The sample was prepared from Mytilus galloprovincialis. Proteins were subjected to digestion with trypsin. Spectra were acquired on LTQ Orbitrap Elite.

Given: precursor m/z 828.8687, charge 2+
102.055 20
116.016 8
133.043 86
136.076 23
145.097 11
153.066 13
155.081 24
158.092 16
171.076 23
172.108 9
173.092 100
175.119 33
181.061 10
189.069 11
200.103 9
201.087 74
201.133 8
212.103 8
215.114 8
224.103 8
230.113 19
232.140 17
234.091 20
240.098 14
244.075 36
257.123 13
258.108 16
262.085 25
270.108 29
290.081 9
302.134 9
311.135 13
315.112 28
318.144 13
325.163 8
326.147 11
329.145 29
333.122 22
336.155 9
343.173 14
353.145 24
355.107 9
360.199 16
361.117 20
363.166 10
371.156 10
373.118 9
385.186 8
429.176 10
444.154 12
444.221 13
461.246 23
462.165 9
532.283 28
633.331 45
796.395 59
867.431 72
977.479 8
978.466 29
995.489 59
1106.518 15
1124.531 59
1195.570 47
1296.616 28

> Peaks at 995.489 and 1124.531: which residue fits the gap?
The distance between the peaks is 129.042, which fits the residue mass of glutamate (E), 129.043.

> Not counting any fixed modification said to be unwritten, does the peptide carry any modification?
Yes. Reportable: carbamidomethylation on C3.

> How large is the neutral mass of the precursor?
Computed: 1655.723 Da. Method: (m/z − 1.00728) × 2.

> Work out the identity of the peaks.
y(1)	175.119
y(2)	232.140
y(3)	360.199
y(4)	461.246
y(5)	532.283
y(6)	633.331
y(7)	796.395
y(8)	867.431
y(9)	995.489
y(10)	1124.531
y(11)	1195.570
y(12)	1296.616
b(2)	201.087
b(3)	361.117
b(4)	462.165
y(1)-NH3	158.092
y(2)-NH3	215.114
y(3)-NH3	343.173
y(4)-NH3	444.221
y(9)-H2O	977.479
y(9)-NH3	978.466
y(10)-H2O	1106.518
b(4)-H2O	444.154
a(2)	173.092
a(3)	333.122
internal-QA-CO	172.108
internal-QA	200.103
internal-TQ-H2O	212.103
internal-TQ	230.113
internal-C[Carbamidomethyl]T-CO	234.091
internal-EQ-H2O	240.098
internal-C[Carbamidomethyl]T-H2O	244.075
internal-EQ	258.108
internal-C[Carbamidomethyl]T	262.085
internal-EC[Carbamidomethyl]	290.081
internal-TAE	302.134
internal-AEQ-H2O	311.135
internal-AYT-H2O	318.144
internal-AEQ	329.145
internal-AYT	336.155
internal-QAY	363.166
immonium E	102.055
immonium C(cam)	133.043
immonium Y	136.076

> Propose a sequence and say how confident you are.
AEC[Carbamidomethyl]TAEQAYTATQGR
How sure: 0.99

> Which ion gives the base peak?
What appears at m/z 173.092 is a(2), namely the first 2 residues (AE), charge 1+, minus CO.